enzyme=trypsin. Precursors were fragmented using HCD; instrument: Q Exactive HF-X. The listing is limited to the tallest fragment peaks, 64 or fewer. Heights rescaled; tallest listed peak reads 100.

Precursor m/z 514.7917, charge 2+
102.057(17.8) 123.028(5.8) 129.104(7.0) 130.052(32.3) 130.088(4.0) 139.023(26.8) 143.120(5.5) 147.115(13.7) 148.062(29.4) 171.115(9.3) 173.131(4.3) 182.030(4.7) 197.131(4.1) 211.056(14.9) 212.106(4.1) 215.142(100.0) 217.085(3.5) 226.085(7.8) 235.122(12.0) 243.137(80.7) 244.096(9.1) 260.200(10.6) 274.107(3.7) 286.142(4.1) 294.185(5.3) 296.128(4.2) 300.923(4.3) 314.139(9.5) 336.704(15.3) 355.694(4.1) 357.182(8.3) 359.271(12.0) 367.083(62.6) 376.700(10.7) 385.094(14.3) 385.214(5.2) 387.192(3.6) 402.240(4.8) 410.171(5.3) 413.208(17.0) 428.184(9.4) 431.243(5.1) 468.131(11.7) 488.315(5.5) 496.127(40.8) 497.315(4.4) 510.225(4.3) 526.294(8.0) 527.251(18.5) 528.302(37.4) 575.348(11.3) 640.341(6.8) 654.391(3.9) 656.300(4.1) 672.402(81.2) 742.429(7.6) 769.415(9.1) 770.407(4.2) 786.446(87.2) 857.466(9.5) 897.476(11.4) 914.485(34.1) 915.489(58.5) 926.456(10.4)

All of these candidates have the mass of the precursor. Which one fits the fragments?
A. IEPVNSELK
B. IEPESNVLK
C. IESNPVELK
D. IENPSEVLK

The answer is D. Matched b and y ions stand at 6 for A, 6 for B, 7 for C and 11 for D.

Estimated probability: 0.99
Peak assignments: 147.115: y1 +K, 260.200: y2 +L, 359.271: y3 +V, 488.315: y4 +E, 575.348: y5 +S, 672.402: y6 +P, 336.704: y6++, 786.446: y7 +N, 915.489: y8 +E, 243.137: b2 +IE, 357.182: b3 +N, 129.104: y1-H2O, 130.088: y1-NH3, 654.391: y6-H2O, 769.415: y7-NH3, 385.214: y7-NH3++, 897.476: y8-H2O, 215.142: a2, 212.106: int NP, 217.085: int SE, 226.085: int EN-H2O, 244.096: int EN, 296.128: int PSE-H2O, 314.139: int PSE, 413.208: int PSEV, 428.184: int ENPS, 526.294: int PSEVL, 102.057: immonium E